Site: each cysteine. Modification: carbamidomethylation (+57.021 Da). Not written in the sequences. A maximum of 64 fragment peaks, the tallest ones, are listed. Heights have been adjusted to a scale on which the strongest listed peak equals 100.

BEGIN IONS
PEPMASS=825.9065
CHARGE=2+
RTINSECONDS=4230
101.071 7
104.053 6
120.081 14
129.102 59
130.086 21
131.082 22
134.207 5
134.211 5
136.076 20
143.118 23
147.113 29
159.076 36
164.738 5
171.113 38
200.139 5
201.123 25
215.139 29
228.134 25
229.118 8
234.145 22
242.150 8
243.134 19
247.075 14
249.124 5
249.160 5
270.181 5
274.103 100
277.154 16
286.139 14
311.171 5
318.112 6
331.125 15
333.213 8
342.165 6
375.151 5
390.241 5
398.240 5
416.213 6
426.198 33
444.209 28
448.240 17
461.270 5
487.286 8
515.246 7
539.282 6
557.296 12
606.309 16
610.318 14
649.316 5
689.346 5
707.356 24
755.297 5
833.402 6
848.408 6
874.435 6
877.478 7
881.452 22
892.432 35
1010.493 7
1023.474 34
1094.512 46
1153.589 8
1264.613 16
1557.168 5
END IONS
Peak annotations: 147.113 y(1) +K; 234.145 y(2) +S; 333.213 y(3) +V; 448.240 y(4) +D; 606.309 y(6) +GT; 707.356 y(7) +T; 892.432 y(9) +GQ; 1023.474 y(10) +M; 1094.512 y(11) +A; 1264.613 y(13) +GI; 159.076 b(2) +SA; 274.103 b(3) +D; 444.209 b(5) +IG; 557.296 b(6) +I; 129.102 y(1)-H2O; 130.086 y(1)-NH3; 426.198 b(5)-H2O; 539.282 b(6)-H2O; 610.318 b(7)-H2O; 131.082 a(2); 416.213 a(5); 143.118 int. IG-CO; 171.113 int. IG; 201.123 int. DI-CO; 229.118 int. DI; 242.150 int. GIA; 286.139 int. DIG; 375.151 int. TGTD; 101.071 imm(Q); 104.053 imm(M)
Interpretation: SADIGIAMGQTGTDVSK, probability 0.99
Modifications: none | Calculated monoisotopic mass: 1649.7931 Da | Precursor mass error: +3.3 ppm | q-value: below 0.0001 | Protein match: Calcium-transporting ATPase type 2C member 2 (Atp2c2, A7L9Z8) | Organism: Mus musculus | Precursor neutral mass: 1649.798 Da | Stretches of unproven order: S1-A2, G9-Q10, G12-T13

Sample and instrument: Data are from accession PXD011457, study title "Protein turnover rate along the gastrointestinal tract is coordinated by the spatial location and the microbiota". The analysed material came from Mus musculus. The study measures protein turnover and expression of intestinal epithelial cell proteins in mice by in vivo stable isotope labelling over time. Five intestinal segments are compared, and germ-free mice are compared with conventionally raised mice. Recorded for this sample: fraction: SAX fraction pH 11. Enzyme used for proteolysis: trypsin. Ion dissociation was performed by HCD.